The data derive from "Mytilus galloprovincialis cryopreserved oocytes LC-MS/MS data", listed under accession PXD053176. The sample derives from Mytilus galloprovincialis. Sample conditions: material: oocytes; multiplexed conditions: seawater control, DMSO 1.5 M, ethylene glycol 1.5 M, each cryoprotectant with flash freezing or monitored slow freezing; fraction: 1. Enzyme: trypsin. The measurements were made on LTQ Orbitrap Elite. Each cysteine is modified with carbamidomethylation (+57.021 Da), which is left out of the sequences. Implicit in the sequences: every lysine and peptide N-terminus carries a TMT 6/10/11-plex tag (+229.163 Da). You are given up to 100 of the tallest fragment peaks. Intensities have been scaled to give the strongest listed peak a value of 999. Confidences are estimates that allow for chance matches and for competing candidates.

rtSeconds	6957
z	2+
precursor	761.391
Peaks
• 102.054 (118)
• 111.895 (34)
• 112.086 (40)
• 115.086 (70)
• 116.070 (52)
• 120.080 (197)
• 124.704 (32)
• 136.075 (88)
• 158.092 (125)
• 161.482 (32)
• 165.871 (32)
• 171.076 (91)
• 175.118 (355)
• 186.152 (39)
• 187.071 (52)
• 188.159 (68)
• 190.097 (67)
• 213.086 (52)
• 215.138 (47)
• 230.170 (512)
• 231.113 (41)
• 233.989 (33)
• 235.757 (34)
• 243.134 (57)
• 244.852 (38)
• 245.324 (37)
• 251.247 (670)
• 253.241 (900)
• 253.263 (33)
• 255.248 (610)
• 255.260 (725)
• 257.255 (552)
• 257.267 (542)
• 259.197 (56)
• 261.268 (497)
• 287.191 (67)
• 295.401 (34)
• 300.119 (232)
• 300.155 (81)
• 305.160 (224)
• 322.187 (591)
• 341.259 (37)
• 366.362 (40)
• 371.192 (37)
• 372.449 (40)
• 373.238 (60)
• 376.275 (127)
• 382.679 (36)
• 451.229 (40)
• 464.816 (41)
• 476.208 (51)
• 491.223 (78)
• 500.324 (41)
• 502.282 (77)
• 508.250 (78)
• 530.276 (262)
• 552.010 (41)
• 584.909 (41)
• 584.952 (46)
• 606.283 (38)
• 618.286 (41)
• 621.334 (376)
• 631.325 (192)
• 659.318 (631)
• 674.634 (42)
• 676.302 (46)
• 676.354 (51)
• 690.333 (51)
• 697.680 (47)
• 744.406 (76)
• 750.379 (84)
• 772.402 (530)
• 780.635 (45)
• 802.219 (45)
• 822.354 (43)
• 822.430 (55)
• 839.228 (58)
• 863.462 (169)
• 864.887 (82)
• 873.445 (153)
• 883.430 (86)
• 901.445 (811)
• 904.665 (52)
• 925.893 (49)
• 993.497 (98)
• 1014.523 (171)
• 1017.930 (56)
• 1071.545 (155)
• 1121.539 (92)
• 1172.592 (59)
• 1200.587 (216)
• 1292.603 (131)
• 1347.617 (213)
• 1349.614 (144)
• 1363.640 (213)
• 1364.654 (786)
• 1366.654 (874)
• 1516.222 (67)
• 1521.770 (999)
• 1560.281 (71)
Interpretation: GNEELEIGEFR - 0.99
PTMs: only the fixed ones; Chemical formula: C63[13C]4H105N16[15N]O23; Bond coverage: 10 of 10; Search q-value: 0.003; Order taken from the database: none
Peak assignments: 102.054 imm(E), 112.086 imm(R-17), 120.080 imm(F), 158.092 y1-17, 175.118 y1, 230.170 tag ion, 259.197 a1, 287.191 b1, 300.155 int. EIG, 305.160 y2-17, 322.187 y2, 373.238 a2, 451.229 y3, 491.223 y4-17, 502.282 a3, 508.250 y4, 530.276 b3, 621.334 y5, 631.325 a4, 659.318 b4, 744.406 a5, 750.379 y6, 772.402 b5, 863.462 y7, 873.445 a6, 883.430 b6-18, 901.445 b6, 1014.523 b7, 1071.545 b8, 1121.539 y9, 1172.592 a9, 1200.587 b9, 1521.770 prec